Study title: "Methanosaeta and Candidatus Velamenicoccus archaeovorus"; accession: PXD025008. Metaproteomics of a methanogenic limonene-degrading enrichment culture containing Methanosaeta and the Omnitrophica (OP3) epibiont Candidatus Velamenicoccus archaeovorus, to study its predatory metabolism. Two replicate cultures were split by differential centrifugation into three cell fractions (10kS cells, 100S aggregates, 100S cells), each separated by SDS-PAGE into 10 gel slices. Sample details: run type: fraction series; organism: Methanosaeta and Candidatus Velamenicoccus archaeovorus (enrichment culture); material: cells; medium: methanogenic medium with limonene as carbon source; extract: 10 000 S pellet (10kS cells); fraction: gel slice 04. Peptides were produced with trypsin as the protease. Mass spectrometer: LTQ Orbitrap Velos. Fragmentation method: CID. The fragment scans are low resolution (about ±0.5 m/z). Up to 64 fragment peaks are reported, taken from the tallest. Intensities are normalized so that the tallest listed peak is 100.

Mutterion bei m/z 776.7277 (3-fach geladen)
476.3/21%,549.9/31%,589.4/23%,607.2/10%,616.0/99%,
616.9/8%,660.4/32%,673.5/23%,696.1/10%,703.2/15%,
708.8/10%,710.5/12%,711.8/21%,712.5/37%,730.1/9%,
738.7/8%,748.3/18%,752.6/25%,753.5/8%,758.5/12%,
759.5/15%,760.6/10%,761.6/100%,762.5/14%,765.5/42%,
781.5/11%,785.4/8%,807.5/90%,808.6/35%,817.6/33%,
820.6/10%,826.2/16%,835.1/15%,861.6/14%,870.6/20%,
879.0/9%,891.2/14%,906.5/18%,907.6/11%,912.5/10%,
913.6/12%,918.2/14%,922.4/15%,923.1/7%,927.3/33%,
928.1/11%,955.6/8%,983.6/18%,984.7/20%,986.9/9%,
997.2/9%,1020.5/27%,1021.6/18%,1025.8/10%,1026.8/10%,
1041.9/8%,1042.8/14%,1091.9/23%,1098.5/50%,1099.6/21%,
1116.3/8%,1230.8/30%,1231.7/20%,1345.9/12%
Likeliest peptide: MGHALTVAMADPLNVFAIDDVK
Estimated confidence: 99%
Modified residues: none; Mass error: -1.8 ppm; Intensity explained: 67%; Backbone bonds with an ion: 14 of 21; Neutral mass: 2327.161 Da
Matched peaks: y4 = 476.3; y5 = 589.4; y6 = 660.4; y7 = 807.5; y8 = 906.5; y9 = 1020.5; y11 = 1230.8; y11++ = 616.0; y12 = 1345.9; y12++ = 673.5; b7 = 710.5; b8 = 781.5; b9 = 912.5; b10 = 983.6; b11 = 1098.5; b11++ = 549.9; b14++ = 711.8; b15++ = 761.6; b16++ = 835.1; b17++ = 870.6; b18++ = 927.3; b19++ = 984.7; b20++ = 1041.9; b21++ = 1091.9; b15-H2O++ = 752.6; b17-H2O++ = 861.6; a10 = 955.6; y7 M+1 = 808.6; y8 M+1 = 907.6; y9 M+1 = 1021.6; b11 M+1 = 1099.6; y11 M+1 = 1231.7